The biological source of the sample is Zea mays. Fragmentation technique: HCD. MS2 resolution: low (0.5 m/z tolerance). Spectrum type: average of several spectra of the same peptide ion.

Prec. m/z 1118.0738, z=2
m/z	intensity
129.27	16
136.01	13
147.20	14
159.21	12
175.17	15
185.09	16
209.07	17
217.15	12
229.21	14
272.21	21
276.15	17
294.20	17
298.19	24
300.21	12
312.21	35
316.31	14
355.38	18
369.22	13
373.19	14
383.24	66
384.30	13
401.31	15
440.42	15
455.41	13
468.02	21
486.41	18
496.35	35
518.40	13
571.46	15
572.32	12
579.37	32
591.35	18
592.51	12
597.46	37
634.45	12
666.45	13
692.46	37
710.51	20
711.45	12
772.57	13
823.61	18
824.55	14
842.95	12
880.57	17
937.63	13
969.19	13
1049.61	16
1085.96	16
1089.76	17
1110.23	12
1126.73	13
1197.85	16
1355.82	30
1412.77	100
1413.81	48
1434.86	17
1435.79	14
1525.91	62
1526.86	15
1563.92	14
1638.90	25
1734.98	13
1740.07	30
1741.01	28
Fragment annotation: 272.21 y2, 373.19 y3, 486.41 y4, 1126.73 y10, 1355.82 y13, 1412.77 y14, 1525.91 y15, 1638.90 y16, 1740.07 y17, 312.21 b3, 383.24 b4, 496.35 b5, 597.46 b6, 710.51 b7, 823.61 b8, 880.57 b9, 937.63 b10, 1563.92 b16, 294.20 b3-18, 579.37 b6-18, 692.46 b7-18, 147.20 a2, 175.17 y1 or b2, 355.38 y3-18 or a4, 384.30 b4 13C, 1413.81 y14 13C, 1526.86 y15 13C, 1741.01 y17 13C
Candidates, best first:
1. SSHAITLLGGTAYSFGGELTPR, firm, 99%
Modifications: none; Explained intensity: 61%; Order not shown by the fragments: S1-H3, T11-A12, Y13-G16, G17-E18, P21-R22